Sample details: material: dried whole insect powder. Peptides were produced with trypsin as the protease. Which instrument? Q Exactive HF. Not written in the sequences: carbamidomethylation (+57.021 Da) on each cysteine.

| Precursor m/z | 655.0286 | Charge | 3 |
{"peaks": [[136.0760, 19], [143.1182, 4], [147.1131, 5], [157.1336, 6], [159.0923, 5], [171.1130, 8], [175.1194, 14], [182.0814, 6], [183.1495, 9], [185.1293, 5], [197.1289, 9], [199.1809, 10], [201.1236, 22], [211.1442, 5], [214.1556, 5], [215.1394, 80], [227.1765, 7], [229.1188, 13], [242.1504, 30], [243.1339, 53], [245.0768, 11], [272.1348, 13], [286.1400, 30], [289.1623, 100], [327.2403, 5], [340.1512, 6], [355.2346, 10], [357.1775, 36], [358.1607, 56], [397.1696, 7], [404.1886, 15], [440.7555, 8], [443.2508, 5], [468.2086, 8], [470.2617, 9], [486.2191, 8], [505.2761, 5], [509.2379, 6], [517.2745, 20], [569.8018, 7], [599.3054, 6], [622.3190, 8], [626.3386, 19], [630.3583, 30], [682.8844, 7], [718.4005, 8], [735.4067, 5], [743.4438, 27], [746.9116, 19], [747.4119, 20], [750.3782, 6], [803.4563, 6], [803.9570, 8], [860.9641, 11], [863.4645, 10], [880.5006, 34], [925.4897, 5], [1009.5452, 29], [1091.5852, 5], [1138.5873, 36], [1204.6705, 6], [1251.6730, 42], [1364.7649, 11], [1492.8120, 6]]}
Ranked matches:
* IEDLGAILEEHLILDNR: 99%
Molecular formula: C86H143N23O29 | Share of listed intensity explained: 86% | Bonds covered: 16 of 16 | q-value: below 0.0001 | From protein: Spectrin alpha chain (GEV33_009626, A0A8J6HEM6) | Neutral mass: 1962.064 Da
Interpreted peaks:
289.1623 → y2
215.1394 → a2
358.1607 → b3
243.1339 → b2
1251.6730 → y10
1138.5873 → y9
357.1775 → internal DLGA
880.5006 → y7
630.3583 → y5
286.1400 → internal DLG
242.1504 → internal LGA
1009.5452 → y8
743.4438 → y6
201.1236 → internal DL-CO
517.2745 → y4
747.4119 → y13²⁺+i
626.3386 → y10²⁺
746.9116 → y13²⁺
404.1886 → y3
175.1194 → y1
229.1188 → internal DL
272.1348 → y2-NH3
245.0768 → internal ED
860.9641 → y15²⁺
1364.7649 → y11
355.2346 → internal LGAI
199.1809 → internal IL-CO
803.9570 → y14²⁺+i
171.1130 → internal LG
718.4005 → y12²⁺
440.7555 → y7²⁺
682.8844 → y11²⁺
569.8018 → y9²⁺
227.1765 → internal IL
803.4563 → y14²⁺
1492.8120 → y13
599.3054 → b6
340.1512 → b3-H2O
509.2379 → internal LEEH
157.1336 → internal AI-CO
925.4897 → y16²⁺
185.1293 → internal AI
505.2761 → y8²⁺
143.1182 → internal LG-CO